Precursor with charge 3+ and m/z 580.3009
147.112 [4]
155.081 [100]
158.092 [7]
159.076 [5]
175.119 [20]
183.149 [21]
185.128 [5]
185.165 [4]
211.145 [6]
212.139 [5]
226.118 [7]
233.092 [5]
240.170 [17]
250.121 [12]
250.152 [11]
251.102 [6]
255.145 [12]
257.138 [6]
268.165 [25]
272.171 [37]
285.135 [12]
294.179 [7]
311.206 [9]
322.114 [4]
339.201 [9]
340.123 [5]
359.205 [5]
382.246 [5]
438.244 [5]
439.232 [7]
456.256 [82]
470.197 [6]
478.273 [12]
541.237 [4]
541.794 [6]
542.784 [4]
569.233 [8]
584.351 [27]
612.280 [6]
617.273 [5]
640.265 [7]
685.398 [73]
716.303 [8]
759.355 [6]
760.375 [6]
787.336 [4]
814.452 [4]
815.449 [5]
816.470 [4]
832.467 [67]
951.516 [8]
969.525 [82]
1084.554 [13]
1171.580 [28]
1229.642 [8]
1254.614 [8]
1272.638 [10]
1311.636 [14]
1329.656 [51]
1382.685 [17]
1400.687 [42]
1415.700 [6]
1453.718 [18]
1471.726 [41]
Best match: GPIAAGTSDHFTKPSPR, very high, 99%
PTMs: none | Molecular formula: C76H119N23O24 | Calculated mass: 1737.8798 Da | Matched intensity: 86% | Protein match: Histone-lysine N-methyltransferase 2C (KMT2C, Q8NEZ4) | Protein positions: 1997-2013 | Residues the ladder does not order: G1-P2
What each peak is:
- b2, 155.081
- y1-17, 158.092
- int(GT), 159.076
- y1, 175.119
- int(PI-28), 183.149
- int(IA), 185.128
- int(PI), 211.145
- a3, 240.170
- b3-18, 250.152
- y2-17, 255.145
- int(HF-28), 257.138
- b3, 268.165
- y2, 272.171
- int(HF), 285.135
- a4, 311.206
- int(SDH-18), 322.114
- b4, 339.201
- int(SDH), 340.123
- y3, 359.205
- y4-18, 438.244
- y4-17, 439.232
- y4, 456.256
- y9^2, 542.784
- y5, 584.351
- y6, 685.398
- y7-18, 814.452
- y7, 832.467
- y8-18, 951.516
- y8, 969.525
- y9, 1084.554
- y10, 1171.580
- y11-18, 1254.614
- y11, 1272.638
- y12-18, 1311.636
- y12, 1329.656
- y13-18, 1382.685
- y13, 1400.687
- y14-18, 1453.718
- y14, 1471.726

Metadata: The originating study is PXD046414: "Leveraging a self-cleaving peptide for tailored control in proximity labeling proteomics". Material from Homo sapiens was analysed. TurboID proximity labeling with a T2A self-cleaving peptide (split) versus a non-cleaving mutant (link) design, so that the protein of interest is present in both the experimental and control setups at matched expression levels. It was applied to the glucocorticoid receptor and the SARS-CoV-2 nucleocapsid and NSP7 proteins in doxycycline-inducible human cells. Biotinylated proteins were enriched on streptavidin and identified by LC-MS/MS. Experimental condition: material: cells; extract: streptavidin pull-down of biotinylated proteins. The peptides result from digestion with trypsin. Tandem mass spectra were obtained on Q Exactive HF. The peak lists were processed by MaxQuant, which moves fragments of known charge to their 1+ m/z.